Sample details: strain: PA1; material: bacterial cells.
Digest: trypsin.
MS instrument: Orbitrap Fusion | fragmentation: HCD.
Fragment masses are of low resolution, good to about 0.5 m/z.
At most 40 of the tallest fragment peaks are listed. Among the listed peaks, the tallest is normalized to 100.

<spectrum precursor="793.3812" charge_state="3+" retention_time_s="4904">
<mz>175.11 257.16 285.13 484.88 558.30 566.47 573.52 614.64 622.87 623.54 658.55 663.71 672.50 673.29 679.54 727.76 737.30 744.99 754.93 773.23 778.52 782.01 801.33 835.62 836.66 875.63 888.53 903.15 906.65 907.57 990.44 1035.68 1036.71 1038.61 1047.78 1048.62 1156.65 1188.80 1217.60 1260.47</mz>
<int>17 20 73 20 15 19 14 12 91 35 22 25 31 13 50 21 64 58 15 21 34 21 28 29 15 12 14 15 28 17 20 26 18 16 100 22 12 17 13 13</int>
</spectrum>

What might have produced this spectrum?
FHDTDRLTEEVEAGVLDFER - firm

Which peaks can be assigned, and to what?
y(4)	566.47
y(5)	679.54
y(6)	778.52
y(7)	835.62
y(8)	906.65
y(9)	1035.68
y(17)^2+	990.44
y(18)^2+	1047.78
b(2)	285.13
b(10)^2+	622.87
b(11)^2+	672.50
b(12)^2+	737.30
b(14)^2+	801.33
y(8)-18	888.53
b(11)-18^2+	663.71
y(7) isotope	836.66
y(8) isotope	907.57
y(9) isotope	1036.71

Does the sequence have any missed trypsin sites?
Cleavage was missed after R6, for a total of 1.